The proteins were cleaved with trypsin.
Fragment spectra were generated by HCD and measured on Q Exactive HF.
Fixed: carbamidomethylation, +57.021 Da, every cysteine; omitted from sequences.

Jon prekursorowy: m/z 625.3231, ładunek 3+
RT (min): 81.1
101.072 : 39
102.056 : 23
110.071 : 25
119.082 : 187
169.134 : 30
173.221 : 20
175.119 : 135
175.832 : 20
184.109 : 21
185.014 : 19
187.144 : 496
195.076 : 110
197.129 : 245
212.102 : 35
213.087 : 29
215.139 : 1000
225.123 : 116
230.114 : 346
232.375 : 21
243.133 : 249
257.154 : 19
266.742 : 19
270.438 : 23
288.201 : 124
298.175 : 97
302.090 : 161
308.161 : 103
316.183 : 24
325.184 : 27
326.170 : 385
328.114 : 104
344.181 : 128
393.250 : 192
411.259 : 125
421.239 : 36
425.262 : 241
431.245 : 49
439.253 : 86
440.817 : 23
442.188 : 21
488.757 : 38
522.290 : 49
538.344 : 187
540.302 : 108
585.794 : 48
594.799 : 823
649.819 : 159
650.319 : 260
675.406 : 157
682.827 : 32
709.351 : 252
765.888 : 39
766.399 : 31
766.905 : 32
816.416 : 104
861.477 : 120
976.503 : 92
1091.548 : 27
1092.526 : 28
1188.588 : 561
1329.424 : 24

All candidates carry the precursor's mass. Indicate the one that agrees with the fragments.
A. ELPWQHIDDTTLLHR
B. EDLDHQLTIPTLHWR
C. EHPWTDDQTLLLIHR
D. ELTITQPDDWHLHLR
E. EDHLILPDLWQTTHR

Answer: D
Looking at matched b and y ions, we get 5 for A, 1 for B, 3 for C, 17 for D and 1 for E.

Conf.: very strong, 99%
Labelled peaks:
215.139	a2
594.799	y9^2+
1188.588	y9
326.170	b3-H2O
230.114	internal-TQ
650.319	y10-NH3^2+
709.351	y11^2+
243.133	b2
425.262	y3
538.344	y4
649.819	y10-H2O^2+
675.406	y5
175.119	y1
344.181	b3
288.201	y2
861.477	y6
225.123	b2-H2O
540.302	b5-H2O
816.416	y13^2+
328.114	internal-PDD
976.503	y7
439.253	b4-H2O
431.245	y6^2+
585.794	y9-H2O^2+
101.072	Q immonium
765.888	y12^2+
488.757	y7^2+
212.102	internal-TQ-H2O
766.399	b7-NH3
213.087	internal-PD
1091.548	y8
110.071	H immonium
316.183	a3
102.056	a1